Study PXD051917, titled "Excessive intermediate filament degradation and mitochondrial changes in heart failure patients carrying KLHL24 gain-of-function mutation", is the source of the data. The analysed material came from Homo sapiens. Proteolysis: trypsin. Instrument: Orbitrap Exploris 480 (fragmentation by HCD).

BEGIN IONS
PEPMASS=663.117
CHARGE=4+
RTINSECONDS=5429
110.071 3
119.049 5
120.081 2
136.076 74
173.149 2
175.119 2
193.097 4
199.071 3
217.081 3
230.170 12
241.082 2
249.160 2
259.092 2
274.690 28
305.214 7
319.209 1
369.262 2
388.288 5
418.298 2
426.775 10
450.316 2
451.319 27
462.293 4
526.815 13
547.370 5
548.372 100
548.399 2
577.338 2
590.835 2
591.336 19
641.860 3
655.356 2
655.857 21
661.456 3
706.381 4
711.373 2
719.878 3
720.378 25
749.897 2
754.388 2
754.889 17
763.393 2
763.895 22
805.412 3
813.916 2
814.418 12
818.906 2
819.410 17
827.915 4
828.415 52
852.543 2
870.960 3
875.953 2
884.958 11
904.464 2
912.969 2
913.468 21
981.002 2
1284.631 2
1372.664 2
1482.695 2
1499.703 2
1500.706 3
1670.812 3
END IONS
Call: [TMTpro]-K[TMTpro]DAEEEESELGYIPK[TMTpro] (confidence 99%)
Modifications: a TMTpro tag on the N-terminus, a TMTpro tag on K1 and a TMTpro tag on K15
Calculated monoisotopic mass: 2648.4367 Da
Explained intensity: 81%
Backbone bonds with an ion: 14 of 14
Taxon: Homo sapiens
Stretches of unproven order: none
Ions assigned:
m/z 136.08: immonium Y
m/z 199.07: ES-H2O internal
m/z 217.08: ES internal
m/z 241.08: EE-H2O internal
m/z 259.09: EE internal
m/z 274.69: y2++
m/z 305.21: intact tag
m/z 369.26: b1++
m/z 426.78: b2++
m/z 451.32: y1
m/z 462.29: b3++
m/z 526.82: b4++
m/z 548.37: y2
m/z 591.34: b5++
m/z 655.86: b6++
m/z 661.46: y3
m/z 711.37: b7-H2O++
m/z 720.38: b7++
m/z 754.89: b8-H2O++
m/z 763.90: b8++
m/z 819.41: b9-H2O++
m/z 828.42: b9++
m/z 852.54: b2
m/z 875.95: b10-H2O++
m/z 884.96: b10++
m/z 904.46: b11-H2O++
m/z 913.47: b11++